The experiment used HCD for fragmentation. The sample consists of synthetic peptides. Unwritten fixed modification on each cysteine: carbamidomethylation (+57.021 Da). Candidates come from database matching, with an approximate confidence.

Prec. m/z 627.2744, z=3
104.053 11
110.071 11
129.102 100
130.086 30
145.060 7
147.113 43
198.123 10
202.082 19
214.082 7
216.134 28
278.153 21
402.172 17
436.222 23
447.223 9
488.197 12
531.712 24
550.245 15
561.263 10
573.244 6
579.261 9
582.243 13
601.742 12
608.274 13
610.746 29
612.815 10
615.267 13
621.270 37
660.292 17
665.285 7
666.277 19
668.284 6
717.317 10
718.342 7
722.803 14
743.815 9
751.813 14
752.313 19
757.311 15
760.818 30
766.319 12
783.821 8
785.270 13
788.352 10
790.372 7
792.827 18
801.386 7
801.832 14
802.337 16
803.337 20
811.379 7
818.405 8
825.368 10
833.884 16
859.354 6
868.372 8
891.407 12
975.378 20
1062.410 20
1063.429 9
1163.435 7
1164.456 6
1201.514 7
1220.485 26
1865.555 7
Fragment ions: 147.113 y1 +K, 278.153 y2 +M, 436.222 y4 +SA, 666.277 y6 +DD, 803.337 y7 +H, 402.172 y7^2, 975.378 y9 +GD, 488.197 y9^2, 1062.410 y10 +S, 531.712 y10^2, 582.243 y11^2 +T, 1220.485 y12 +G, 610.746 y12^2, 660.292 y13^2 +V, 760.818 y15^2 +SN, 550.245 y16^3 +K, 868.372 y17^2 +S, 579.261 y17^3, 145.060 b2 +GS, 447.223 b5 +SKS, 561.263 b6 +N, 818.405 b9 +VGT, 665.285 b14^2, 722.803 b15^2 +D, 766.319 b16^2 +S, 801.832 b17^2 +A, 129.102 y1-18, 130.086 y1-17, 601.742 y12-18^2, 751.813 y15-18^2, 752.313 y15-17^2, 214.082 b3-18, 801.386 b9-17, 757.311 b16-18^2, 792.827 b17-18^2, 621.270 parent-18^3, 198.123 int SK-18, 202.082 int SN, 216.134 int SK, 104.053 imm M, 110.071 imm H, 802.337 b17^2 isotope
Match: GSSKSNVGTSGDHDDSAMK (99%)
Calculated mass: 1878.8014 Da
Cleavages seen: 16 of 18
Observed mass: 1878.801 Da
Residues whose order the peaks leave open: G1-S2, G11-D12